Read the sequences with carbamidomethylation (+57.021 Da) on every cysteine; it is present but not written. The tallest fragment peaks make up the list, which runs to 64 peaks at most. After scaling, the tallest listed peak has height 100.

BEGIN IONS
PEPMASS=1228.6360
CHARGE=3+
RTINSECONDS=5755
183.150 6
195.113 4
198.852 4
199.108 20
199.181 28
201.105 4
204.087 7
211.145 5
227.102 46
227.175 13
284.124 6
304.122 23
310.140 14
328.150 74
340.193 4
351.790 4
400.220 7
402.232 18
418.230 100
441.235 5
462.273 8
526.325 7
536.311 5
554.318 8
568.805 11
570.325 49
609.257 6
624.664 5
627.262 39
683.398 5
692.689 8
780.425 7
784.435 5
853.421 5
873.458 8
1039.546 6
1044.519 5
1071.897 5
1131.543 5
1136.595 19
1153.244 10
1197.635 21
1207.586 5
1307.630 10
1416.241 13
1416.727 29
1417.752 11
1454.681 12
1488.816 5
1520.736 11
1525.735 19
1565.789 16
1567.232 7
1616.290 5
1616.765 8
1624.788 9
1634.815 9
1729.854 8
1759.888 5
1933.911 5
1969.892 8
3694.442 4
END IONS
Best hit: LLPETPSDPFAIWQITDRDYKPQVGVIADPSSK (high)
Mods: none | Elemental formula: C168H259N41O52 | Matched intensity: 47% | Bonds covered: 8 of 32 | Neutral mass: 3682.886 Da | Order not fixed by the main ion series: P3-E4, P6-D8, P9-D19, Y20-K21, P22-V24, G25-D29, P30-K33
Matched peaks: 199.181 is a2, 201.105 is y4-17^2+, 227.175 is b2, 284.124 is int ADP, 310.140 is int PET-18, 328.150 is int PET, 400.220 is y4-18, 418.230 is y4, 441.235 is int LPET, 526.325 is a5, 536.311 is b5-18, 554.318 is b5, 627.262 is int PETPSD, 853.421 is b8, 873.458 is y9, 1153.244 is y31^3+, 1197.635 is y12, 1416.241 is y25^2+, 1488.816 is y14, 1565.789 is y28^2+, 1616.290 is y29^2+

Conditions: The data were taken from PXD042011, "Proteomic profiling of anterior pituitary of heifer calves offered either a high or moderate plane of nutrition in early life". Sample organism: Bos taurus. The proteins underwent trypsin digestion. Spectra were recorded on Q Exactive HF using HCD fragmentation.